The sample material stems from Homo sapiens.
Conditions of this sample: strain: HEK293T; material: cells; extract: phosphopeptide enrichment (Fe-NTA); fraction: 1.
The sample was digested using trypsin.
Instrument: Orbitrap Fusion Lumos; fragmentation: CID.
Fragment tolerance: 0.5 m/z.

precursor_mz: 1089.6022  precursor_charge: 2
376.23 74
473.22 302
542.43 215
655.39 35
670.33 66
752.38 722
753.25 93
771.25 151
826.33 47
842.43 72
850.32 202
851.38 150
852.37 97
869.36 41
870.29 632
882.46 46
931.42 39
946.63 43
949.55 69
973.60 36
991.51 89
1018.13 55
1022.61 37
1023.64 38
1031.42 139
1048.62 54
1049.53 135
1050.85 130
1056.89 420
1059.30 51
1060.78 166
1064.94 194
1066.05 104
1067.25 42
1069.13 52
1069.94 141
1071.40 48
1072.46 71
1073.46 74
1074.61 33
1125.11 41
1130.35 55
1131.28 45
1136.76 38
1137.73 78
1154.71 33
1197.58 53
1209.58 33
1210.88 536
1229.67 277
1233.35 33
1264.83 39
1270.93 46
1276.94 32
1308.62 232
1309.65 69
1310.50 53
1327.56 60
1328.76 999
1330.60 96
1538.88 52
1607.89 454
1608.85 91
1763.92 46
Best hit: [TMT6plex]-SPQQTVPYVVPLS[Phospho]PK[TMT6plex]
Estimated probability: 99%
Lower-ranked matches: none
Mods: a TMT 6/10/11-plex tag on the N-terminus, phosphorylation on S13 and a TMT 6/10/11-plex tag on K15; Chemical formula: C92[13C]8H163N20[15N]2O29P; Calculated mass: 2177.1903 Da; Mass error: -0.2 ppm; Intensity explained: 62%; Bonds covered: 8 of 14; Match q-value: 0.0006; Protein's organism: Homo sapiens; Observed mass: 2177.190 Da
Marked peaks:
376.23 74 = y1
473.22 302 = y2
542.43 215 = b3 or y3-H3PO4
655.39 35 = ?
670.33 66 = b4
752.38 722 = y5-H3PO4
753.25 93 = ?
771.25 151 = b5
826.33 47 = ?
842.43 72 = a6
850.32 202 = y5
851.38 150 = ?
852.37 97 = ?
869.36 41 = ?
870.29 632 = b6
882.46 46 = y14-H3PO4 2+
931.42 39 = ?
946.63 43 = ?
949.55 69 = ?
973.60 36 = ?
991.51 89 = ?
1018.13 55 = ?
1022.61 37 = ?
1023.64 38 = ?
1031.42 139 = y7-NH3
1048.62 54 = y7
1049.53 135 = ?
1050.85 130 = ?
1056.89 420 = ?
1059.30 51 = ?
1060.78 166 = ?
1064.94 194 = ?
1066.05 104 = ?
1067.25 42 = ?
1069.13 52 = ?
1069.94 141 = ?
1071.40 48 = ?
1072.46 71 = ?
1073.46 74 = ?
1074.61 33 = ?
1125.11 41 = ?
1130.35 55 = b8
1131.28 45 = b8 isotope
1136.76 38 = ?
1137.73 78 = ?
1154.71 33 = ?
1197.58 53 = ?
1209.58 33 = ?
1210.88 536 = y9-H3PO4
1229.67 277 = b9
1233.35 33 = ?
1264.83 39 = ?
1270.93 46 = ?
1276.94 32 = ?
1308.62 232 = y9
1309.65 69 = ?
1310.50 53 = ?
1327.56 60 = ?
1328.76 999 = b10
1330.60 96 = ?
1538.88 52 = ?
1607.89 454 = b13-H3PO4
1608.85 91 = b13-H3PO4 isotope
1763.92 46 = y14-H3PO4